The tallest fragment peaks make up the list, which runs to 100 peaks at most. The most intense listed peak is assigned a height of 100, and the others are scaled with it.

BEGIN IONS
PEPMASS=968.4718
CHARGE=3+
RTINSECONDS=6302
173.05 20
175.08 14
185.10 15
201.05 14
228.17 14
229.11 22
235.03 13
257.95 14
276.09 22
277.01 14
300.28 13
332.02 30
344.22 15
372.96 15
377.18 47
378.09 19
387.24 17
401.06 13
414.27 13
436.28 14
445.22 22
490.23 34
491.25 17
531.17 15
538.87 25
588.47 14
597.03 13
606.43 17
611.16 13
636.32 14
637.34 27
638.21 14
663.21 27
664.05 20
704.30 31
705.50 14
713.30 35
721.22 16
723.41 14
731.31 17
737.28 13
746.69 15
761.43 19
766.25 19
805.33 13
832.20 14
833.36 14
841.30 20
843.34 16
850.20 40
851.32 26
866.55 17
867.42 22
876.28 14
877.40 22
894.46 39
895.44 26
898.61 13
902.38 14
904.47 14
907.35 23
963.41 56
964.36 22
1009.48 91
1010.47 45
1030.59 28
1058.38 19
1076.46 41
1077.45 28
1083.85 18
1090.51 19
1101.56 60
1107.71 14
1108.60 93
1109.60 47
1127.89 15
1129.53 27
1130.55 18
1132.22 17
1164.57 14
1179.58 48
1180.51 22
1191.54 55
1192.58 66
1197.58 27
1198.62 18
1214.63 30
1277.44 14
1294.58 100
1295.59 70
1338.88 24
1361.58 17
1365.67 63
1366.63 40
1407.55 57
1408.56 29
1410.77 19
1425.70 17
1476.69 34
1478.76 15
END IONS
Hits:
- TPSSYGAGELLDFSLADAVN[Deamidated]QEFLTTR, 0.75
- TPSSYGAGELLDFSLADAVNQ[Deamidated]EFLTTR, 0.15
The peaks do not settle the modification site.
Protein match: Desmin (DES, P17661) | Protein positions: 79-105 | Organism: Homo sapiens | Neutral mass: 2902.394 Da
Peak assignments (top candidate):
mz,ion
175.08,y(1)
276.09,y(2)
377.18,y(3)
490.23,y(4)
636.32,a(7)
637.34,y(5)
638.21,y(5) M+1
704.30,b(14)-H2O(2+)
713.30,b(14)(2+)
721.22,b(8)
766.25,y(6)
805.33,b(16)(2+)
850.20,b(9)
851.32,b(9) M+1
877.40,y(7)-NH3
894.46,y(7)
895.44,y(7) M+1
898.61,b(18)(2+)
963.41,b(10)
964.36,b(10) M+1
1009.48,y(8)
1010.47,y(8) M+1
1076.46,b(11)
1077.45,b(11) M+1
1090.51,y(9)-H2O
1108.60,y(9)
1109.60,y(9) M+1
1179.58,y(10)
1180.51,y(10) M+1
1191.54,b(12)
1294.58,y(11)
1295.59,y(11) M+1
1365.67,y(12)
1366.63,y(12) M+1
1425.70,b(14)
1478.76,y(13)

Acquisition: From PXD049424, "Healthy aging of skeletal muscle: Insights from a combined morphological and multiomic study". Species: Homo sapiens. Conditions of this sample: material: skeletal muscle biopsy; clinical group: healthy (no neuromuscular disorder); extract: whole tissue protein lysate, tryptic digest. Protease used: trypsin. Tandem mass spectra were obtained on Orbitrap Fusion Lumos by means of HCD fragmentation. The fragment scans are low resolution (about ±0.5 m/z).